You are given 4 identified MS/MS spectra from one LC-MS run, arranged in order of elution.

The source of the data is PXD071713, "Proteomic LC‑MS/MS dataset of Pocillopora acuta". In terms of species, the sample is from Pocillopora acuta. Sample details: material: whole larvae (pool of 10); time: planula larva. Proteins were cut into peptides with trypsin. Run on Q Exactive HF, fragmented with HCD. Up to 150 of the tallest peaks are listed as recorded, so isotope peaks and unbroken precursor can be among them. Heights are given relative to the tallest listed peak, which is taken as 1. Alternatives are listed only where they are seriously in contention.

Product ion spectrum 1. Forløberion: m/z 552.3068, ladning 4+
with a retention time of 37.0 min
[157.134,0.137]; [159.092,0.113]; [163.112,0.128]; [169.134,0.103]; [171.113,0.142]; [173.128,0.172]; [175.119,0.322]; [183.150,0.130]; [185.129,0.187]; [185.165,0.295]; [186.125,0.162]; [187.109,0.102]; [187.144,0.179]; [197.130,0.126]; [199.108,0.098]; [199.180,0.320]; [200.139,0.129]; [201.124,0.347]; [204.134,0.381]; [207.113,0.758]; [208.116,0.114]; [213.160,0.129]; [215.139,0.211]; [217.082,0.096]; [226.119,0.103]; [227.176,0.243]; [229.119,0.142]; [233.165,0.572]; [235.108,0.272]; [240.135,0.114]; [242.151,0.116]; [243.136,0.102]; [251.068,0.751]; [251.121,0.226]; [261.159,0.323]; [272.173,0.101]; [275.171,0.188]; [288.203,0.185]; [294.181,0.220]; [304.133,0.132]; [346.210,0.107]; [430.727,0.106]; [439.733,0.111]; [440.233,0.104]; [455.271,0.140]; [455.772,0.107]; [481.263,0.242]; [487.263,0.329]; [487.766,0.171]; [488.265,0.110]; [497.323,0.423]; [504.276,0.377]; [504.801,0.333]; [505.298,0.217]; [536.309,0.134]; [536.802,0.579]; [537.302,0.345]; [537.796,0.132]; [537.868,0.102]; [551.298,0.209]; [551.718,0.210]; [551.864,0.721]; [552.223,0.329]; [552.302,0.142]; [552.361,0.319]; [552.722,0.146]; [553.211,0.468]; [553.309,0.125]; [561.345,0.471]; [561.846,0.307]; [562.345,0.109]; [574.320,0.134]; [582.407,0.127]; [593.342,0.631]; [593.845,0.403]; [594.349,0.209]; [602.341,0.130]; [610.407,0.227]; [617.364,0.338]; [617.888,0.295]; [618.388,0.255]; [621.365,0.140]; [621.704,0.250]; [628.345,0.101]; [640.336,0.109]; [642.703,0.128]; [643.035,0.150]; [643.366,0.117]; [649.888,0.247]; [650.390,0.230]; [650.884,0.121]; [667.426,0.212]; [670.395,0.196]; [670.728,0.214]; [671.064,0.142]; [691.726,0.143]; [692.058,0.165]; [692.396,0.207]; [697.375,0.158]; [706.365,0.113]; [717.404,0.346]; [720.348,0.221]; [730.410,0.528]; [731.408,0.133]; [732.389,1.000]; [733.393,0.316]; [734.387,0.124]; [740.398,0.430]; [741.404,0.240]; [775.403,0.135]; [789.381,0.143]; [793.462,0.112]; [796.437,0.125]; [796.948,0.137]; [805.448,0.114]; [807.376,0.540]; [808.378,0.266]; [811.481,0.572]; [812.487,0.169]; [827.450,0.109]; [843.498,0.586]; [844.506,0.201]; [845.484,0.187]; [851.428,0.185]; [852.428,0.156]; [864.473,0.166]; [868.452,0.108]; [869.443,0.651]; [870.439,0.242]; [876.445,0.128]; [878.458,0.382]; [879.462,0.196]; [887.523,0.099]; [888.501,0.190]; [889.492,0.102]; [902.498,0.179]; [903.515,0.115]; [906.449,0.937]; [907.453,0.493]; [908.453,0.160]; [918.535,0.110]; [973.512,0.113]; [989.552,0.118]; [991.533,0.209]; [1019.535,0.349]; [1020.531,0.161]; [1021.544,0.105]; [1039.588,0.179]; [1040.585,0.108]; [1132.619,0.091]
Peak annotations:
| m/z | ion |
|---|---|
| 186.125 | y2-18 |
| 187.109 | y2-17 |
| 204.134 | y2 |
| 251.121 | a2 |
| 275.171 | y3 |
| 346.210 | y4 |
| 430.727 | y8^2 |
| 487.263 | y9^2 |
| 487.766 | y9^2+i |
| 488.265 | y9^2+2i |
| 504.801 | y10-64^2 |
| 505.298 | y10-64^2+i |
| 536.802 | y10^2 |
| 537.302 | y10^2+i |
| 561.345 | y11-64^2 |
| 561.846 | y11-64^2+i |
| 562.345 | y11-64^2+2i |
| 593.342 | y11^2 |
| 593.845 | y11^2+i |
| 594.349 | y11^2+2i |
| 617.888 | y12-64^2 |
| 618.388 | y12-64^2+i |
| 642.703 | y18^3 |
| 643.035 | y18^3+i |
| 643.366 | y18^3+2i |
| 649.888 | y12^2 |
| 650.390 | y12^2+i |
| 691.726 | y19^3 |
| 692.058 | y19^3+i |
| 692.396 | y19^3+2i |
| 720.348 | b6 |
| 789.381 | b7-18 |
| 796.437 | y8-64 |
| 807.376 | b7 |
| 808.378 | b7+i |
| 878.458 | a8 |
| 879.462 | a8+i |
| 906.449 | b8 |
| 907.453 | b8+i |
| 908.453 | b8+2i |
| 973.512 | y9 |
| 991.533 | a9 |
| 1019.535 | b9 |
| 1020.531 | b9+i |
| 1021.544 | b9+2i |
| 1132.619 | b10 |
Potential peptides:
1. MFLRGDSVILVLRNPM[+15.9949]AAGK via the M+2 peak: 90%
2. MFLRGDSVILVLRNP[+15.9949]MAAGK via the M+2 peak: 10%
Too few site-determining ions to place the modification firmly.
Molecular formula: C97H166N28O26S2; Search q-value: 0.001; Neutral mass: 2205.198 Da (M+2 peak); Order taken from the database: L3-D6, R13-M16, G19-K20

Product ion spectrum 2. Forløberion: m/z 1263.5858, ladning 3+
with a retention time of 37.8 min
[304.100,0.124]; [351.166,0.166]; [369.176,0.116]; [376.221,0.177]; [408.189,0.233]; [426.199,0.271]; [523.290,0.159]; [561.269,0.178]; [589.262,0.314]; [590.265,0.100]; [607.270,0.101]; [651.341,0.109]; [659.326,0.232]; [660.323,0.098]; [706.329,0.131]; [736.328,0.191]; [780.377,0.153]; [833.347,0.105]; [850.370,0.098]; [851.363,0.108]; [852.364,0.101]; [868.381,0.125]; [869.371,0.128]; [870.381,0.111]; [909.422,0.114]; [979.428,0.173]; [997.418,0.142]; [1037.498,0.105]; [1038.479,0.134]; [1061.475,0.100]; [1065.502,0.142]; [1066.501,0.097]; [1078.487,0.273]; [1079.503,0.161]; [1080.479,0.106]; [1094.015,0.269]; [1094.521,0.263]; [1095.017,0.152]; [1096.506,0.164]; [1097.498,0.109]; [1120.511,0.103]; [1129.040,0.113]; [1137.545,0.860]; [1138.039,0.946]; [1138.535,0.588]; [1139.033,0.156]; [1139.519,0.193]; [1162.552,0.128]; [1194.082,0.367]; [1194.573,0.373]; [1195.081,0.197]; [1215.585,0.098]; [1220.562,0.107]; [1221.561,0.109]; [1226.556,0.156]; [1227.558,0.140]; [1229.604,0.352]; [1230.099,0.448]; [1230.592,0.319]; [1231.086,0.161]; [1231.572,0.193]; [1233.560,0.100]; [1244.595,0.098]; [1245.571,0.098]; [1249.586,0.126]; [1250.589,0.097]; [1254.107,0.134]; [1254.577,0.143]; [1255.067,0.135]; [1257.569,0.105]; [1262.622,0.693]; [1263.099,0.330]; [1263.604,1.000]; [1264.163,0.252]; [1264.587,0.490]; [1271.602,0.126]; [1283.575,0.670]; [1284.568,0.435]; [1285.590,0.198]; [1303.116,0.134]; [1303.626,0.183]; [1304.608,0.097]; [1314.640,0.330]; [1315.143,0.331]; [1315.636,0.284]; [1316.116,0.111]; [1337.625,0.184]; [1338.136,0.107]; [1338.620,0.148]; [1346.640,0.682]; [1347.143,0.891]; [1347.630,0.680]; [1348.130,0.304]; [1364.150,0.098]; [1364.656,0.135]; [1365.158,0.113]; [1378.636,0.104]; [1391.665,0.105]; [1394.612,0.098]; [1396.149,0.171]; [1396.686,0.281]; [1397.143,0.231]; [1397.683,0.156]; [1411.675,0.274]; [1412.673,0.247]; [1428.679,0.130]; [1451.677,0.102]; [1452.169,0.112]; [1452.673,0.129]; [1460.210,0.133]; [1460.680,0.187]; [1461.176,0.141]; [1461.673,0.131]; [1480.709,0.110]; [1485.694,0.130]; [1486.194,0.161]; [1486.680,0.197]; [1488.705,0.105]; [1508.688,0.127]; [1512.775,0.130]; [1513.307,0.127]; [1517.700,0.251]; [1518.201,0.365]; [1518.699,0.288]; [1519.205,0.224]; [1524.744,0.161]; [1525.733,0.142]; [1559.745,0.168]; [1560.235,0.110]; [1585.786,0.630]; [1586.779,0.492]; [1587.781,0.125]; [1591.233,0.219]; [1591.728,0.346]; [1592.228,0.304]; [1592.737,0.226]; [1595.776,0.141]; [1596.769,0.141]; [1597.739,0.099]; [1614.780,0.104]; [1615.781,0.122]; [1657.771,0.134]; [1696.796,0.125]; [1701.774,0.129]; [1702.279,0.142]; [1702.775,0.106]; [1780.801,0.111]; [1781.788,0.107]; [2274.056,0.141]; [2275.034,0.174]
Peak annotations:
| m/z | ion |
|---|---|
| 369.176 | b4-18 |
| 376.221 | y3 |
| 426.199 | b5-18 |
| 523.290 | y4 |
| 561.269 | y9-18^2 |
| 589.262 | b6-18 |
| 590.265 | b6-18+i |
| 607.270 | b6 |
| 651.341 | y5 |
| 706.329 | y12^2 |
| 736.328 | b7-18 |
| 780.377 | y6 |
| 851.363 | b8-18 |
| 852.364 | b8-18+i |
| 869.371 | b8 |
| 870.381 | b8+i |
| 909.422 | y7 |
| 979.428 | b9-18 |
| 997.418 | b9 |
| 1038.479 | y8 |
| 1065.502 | y20^2 |
| 1078.487 | b10-18 |
| 1094.015 | y21^2 |
| 1094.521 | y21^2+i |
| 1095.017 | y21^2+2i |
| 1096.506 | b10 |
| 1137.545 | y22^2 |
| 1138.039 | y22^2+i |
| 1138.535 | y22^2+2i |
| 1139.033 | y22^2+3i |
| 1139.519 | y9 |
| 1194.082 | y23^2 |
| 1194.573 | y23^2+i |
| 1195.081 | y23^2+2i |
| 1226.556 | y10 |
| 1227.558 | y10+i |
| 1229.604 | y24^2 |
| 1230.099 | y24^2+i |
| 1230.592 | y24^2+2i |
| 1231.086 | y24^2+3i |
| 1244.595 | b25-17^2 |
| 1257.569 | parent-17^3 |
| 1283.575 | y11 |
| 1284.568 | y11+i |
| 1303.116 | y25^2 |
| 1303.626 | y25^2+i |
| 1314.640 | y26-64^2 |
| 1315.143 | y26-64^2+i |
| 1315.636 | y26-64^2+2i |
| 1316.116 | b27-18^2 |
| 1337.625 | y26-18^2 |
| 1338.136 | y26-18^2+i |
| 1346.640 | y26^2 |
| 1347.143 | y26^2+i |
| 1396.149 | y27^2 |
| 1411.675 | y12 |
| 1412.673 | y12+i |
| 1451.677 | y28-17^2 |
| 1452.169 | y28-17^2+i |
| 1452.673 | y28-17^2+2i |
| 1460.210 | y28^2 |
| 1508.688 | y29-18^2 |
| 1517.700 | y29^2 |
| 1518.201 | y29^2+i |
| 1518.699 | y29^2+2i |
| 1519.205 | y29^2+3i |
| 1524.744 | y13 |
| 1591.233 | y30^2 |
| 1591.728 | y30^2+i |
| 1592.228 | y30^2+2i |
| 1592.737 | y30^2+3i |
| 1595.776 | y14 |
| 1596.769 | y14+i |
| 2274.056 | y22 |
Potential peptides:
1. EVGTGYFDQVSM[+15.9949]AISGGTSSTTALKGSTEEEQFTQK via the M+1 peak: 99%
Molecular formula: C160H251N41O63S; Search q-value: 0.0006; Neutral mass: 3787.736 Da (M+1 peak); Order taken from the database: E1-Y6, G17-T22, T34-K36

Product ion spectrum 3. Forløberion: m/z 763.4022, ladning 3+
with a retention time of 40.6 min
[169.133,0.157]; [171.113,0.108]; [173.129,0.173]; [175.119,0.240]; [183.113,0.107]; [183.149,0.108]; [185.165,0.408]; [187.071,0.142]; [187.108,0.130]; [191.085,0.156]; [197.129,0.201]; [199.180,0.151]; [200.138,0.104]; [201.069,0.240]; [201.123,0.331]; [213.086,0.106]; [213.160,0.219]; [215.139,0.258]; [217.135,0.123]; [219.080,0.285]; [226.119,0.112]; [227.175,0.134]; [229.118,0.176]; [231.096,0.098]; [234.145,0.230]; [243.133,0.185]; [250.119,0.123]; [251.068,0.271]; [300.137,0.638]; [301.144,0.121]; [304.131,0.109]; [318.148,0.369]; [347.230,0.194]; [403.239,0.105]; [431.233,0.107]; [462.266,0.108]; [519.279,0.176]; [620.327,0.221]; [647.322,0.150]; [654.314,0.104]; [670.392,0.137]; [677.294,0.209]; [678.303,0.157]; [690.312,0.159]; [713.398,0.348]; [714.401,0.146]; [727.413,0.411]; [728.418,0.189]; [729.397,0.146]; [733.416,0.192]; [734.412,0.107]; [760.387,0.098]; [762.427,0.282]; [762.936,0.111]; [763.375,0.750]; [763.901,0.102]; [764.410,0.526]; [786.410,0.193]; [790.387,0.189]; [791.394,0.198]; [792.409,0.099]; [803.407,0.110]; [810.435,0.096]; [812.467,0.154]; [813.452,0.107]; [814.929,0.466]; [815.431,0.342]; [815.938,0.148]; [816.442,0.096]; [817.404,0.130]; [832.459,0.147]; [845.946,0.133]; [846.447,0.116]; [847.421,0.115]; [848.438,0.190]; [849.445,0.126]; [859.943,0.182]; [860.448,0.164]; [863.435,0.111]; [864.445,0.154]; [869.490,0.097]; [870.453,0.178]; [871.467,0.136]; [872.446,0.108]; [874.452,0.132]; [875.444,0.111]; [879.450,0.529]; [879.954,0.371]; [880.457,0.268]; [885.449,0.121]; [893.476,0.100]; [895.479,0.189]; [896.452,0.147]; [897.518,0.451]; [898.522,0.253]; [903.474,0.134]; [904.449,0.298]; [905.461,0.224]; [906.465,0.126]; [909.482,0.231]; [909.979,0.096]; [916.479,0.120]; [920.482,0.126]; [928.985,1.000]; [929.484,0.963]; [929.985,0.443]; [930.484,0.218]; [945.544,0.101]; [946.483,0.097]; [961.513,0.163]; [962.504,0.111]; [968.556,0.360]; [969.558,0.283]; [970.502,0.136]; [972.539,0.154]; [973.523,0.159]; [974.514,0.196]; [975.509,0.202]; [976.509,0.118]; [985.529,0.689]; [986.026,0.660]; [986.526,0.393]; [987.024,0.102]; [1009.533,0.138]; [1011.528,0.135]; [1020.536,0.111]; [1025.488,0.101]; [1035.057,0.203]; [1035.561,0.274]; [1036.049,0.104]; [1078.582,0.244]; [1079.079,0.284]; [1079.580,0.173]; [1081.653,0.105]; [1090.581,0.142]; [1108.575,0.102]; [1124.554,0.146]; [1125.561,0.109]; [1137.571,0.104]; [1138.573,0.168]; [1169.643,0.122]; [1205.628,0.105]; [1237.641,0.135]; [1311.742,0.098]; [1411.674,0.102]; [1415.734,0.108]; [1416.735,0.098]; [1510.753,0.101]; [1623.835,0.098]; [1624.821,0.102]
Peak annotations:
| m/z | ion |
|---|---|
| 191.085 | a2 |
| 201.069 | b2-18 |
| 219.080 | b2 |
| 234.145 | y2 |
| 300.137 | b3-18 |
| 301.144 | b3-18+i |
| 318.148 | b3 |
| 347.230 | y3 |
| 403.239 | a4 |
| 431.233 | b4 |
| 519.279 | y5 |
| 620.327 | y6 |
| 733.416 | y7 |
| 786.410 | y14^2 |
| 814.929 | y15^2 |
| 815.431 | y15^2+i |
| 815.938 | y15^2+2i |
| 816.442 | y15^2+3i |
| 848.438 | y8 |
| 849.445 | y8+i |
| 870.453 | y16-18^2 |
| 879.450 | y16^2 |
| 879.954 | y16^2+i |
| 880.457 | y16^2+2i |
| 920.482 | y17-17^2 |
| 928.985 | y17^2 |
| 929.484 | y17^2+i |
| 929.985 | y17^2+2i |
| 930.484 | y17^2+3i |
| 961.513 | y9 |
| 985.529 | y18^2 |
| 986.026 | y18^2+i |
| 986.526 | y18^2+2i |
| 987.024 | y18^2+3i |
| 1035.057 | y19^2 |
| 1035.561 | y19^2+i |
| 1078.582 | y20^2 |
| 1079.079 | y20^2+i |
| 1079.580 | y20^2+2i |
| 1415.734 | y13 |
| 1416.735 | y13+i |
Potential peptides:
1. MSVIVEGRPDIELDLTGDLSK via the M+1 peak: 99%
Molecular formula: C98H167N25O35S; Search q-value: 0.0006; Neutral mass: 2287.185 Da (M+1 peak); Order taken from the database: P9-E12, G17-D18, S20-K21

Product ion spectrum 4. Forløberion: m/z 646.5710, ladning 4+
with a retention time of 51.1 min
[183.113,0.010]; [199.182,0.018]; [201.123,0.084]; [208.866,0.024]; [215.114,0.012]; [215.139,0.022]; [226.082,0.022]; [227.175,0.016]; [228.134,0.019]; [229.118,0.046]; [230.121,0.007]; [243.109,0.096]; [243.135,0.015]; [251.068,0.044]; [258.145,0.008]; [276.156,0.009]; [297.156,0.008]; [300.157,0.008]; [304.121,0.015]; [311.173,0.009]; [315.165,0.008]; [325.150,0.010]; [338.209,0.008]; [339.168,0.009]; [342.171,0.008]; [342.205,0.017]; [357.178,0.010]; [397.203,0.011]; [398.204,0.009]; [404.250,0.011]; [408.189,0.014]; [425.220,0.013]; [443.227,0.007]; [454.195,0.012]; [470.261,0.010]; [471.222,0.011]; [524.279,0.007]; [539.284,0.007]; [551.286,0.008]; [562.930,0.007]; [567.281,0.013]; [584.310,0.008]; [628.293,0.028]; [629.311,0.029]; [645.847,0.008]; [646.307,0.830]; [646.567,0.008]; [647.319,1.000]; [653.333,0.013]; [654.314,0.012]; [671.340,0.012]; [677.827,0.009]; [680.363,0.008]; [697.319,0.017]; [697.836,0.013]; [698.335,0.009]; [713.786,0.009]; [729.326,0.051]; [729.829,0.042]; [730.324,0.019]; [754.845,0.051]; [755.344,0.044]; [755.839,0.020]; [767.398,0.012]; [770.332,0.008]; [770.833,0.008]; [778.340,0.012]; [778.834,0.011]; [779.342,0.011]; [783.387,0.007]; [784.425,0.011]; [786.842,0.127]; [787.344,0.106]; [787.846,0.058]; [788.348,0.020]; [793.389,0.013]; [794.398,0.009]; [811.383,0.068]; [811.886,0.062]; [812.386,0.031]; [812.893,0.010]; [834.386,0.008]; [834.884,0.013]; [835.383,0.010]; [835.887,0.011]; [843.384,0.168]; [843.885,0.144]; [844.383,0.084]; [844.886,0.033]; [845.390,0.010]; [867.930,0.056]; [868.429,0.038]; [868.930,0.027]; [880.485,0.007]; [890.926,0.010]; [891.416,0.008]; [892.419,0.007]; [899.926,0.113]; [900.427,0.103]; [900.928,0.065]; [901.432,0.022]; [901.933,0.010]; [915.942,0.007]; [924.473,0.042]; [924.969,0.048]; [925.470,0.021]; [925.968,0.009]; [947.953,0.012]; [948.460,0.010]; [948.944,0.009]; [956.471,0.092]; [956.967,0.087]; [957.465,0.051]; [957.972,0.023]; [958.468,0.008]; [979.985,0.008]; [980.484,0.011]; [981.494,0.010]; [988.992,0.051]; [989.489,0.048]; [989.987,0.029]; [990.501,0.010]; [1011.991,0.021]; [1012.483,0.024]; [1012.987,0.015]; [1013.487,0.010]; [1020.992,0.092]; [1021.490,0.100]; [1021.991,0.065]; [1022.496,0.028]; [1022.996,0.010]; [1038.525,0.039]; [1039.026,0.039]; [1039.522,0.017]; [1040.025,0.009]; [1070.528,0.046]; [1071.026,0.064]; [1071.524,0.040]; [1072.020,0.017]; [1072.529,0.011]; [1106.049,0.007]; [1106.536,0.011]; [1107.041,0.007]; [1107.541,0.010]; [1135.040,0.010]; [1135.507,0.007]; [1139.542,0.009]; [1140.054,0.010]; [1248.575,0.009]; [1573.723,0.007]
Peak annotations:
| m/z | ion |
|---|---|
| 183.113 | b2-18 |
| 199.182 | LL-28 internal |
| 201.123 | b2 |
| 215.139 | EL-28 internal |
| 227.175 | LL internal |
| 228.134 | LN internal |
| 229.118 | VE internal |
| 230.121 | VE internal+i |
| 243.109 | NGA internal |
| 243.135 | EL internal |
| 258.145 | y2-18 |
| 276.156 | y2 |
| 297.156 | b3-18 |
| 300.157 | AVE internal |
| 315.165 | b3 |
| 342.205 | VEL internal |
| 357.178 | GAVE internal |
| 404.250 | y3 |
| 425.220 | b5-18 |
| 443.227 | b5 |
| 524.279 | b6-18 |
| 551.286 | y4 |
| 653.333 | b7-18 |
| 654.314 | b7-17 |
| 671.340 | b7 |
| 754.845 | y13-64^2 |
| 755.344 | y13-64^2+i |
| 767.398 | b8-17 |
| 778.340 | y13-17^2 |
| 784.425 | b8 |
| 786.842 | y13^2 |
| 787.344 | y13^2+i |
| 787.846 | y13^2+2i |
| 788.348 | y13^2+3i |
| 811.383 | y14-64^2 |
| 811.886 | y14-64^2+i |
| 812.386 | y14-64^2+2i |
| 812.893 | y14-64^2+3i |
| 834.386 | y14-18^2 |
| 834.884 | y14-17^2 |
| 835.383 | y14-17^2+i |
| 835.887 | y14-17^2+2i |
| 843.384 | y14^2 |
| 843.885 | y14^2+i |
| 844.383 | y14^2+2i |
| 844.886 | y14^2+3i |
| 867.930 | y15-64^2 |
| 868.429 | y15-64^2+i |
| 868.930 | y15-64^2+2i |
| 880.485 | b9-17 |
| 890.926 | y15-18^2 |
| 891.416 | y15-17^2 |
| 899.926 | y15^2 |
| 900.427 | y15^2+i |
| 900.928 | y15^2+2i |
| 901.432 | y15^2+3i |
| 924.473 | y16-64^2 |
| 924.969 | y16-64^2+i |
| 925.470 | y16-64^2+2i |
| 925.968 | y16-64^2+3i |
| 947.953 | y16-17^2 |
| 948.460 | y16-17^2+i |
| 956.471 | y16^2 |
| 956.967 | y16^2+i |
| 957.465 | y16^2+2i |
| 957.972 | y16^2+3i |
| 988.992 | y17-64^2 |
| 989.489 | y17-64^2+i |
| 989.987 | y17-64^2+2i |
| 1011.991 | y17-18^2 |
| 1020.992 | y17^2 |
| 1021.490 | y17^2+i |
| 1021.991 | y17^2+2i |
| 1022.496 | y17^2+3i |
| 1038.525 | y18-64^2 |
| 1039.026 | y18-64^2+i |
| 1039.522 | y18-64^2+2i |
| 1040.025 | y18-64^2+3i |
| 1070.528 | y18^2 |
| 1071.026 | y18^2+i |
| 1071.524 | y18^2+2i |
| 1072.020 | y18^2+3i |
| 1106.049 | y19^2 |
Potential peptides:
1. SLNGAVELLLGCFREEDGQM[+15.9949]KEK via the M+1 peak: 90%
Neutral mass: 2582.255 Da (M+1 peak)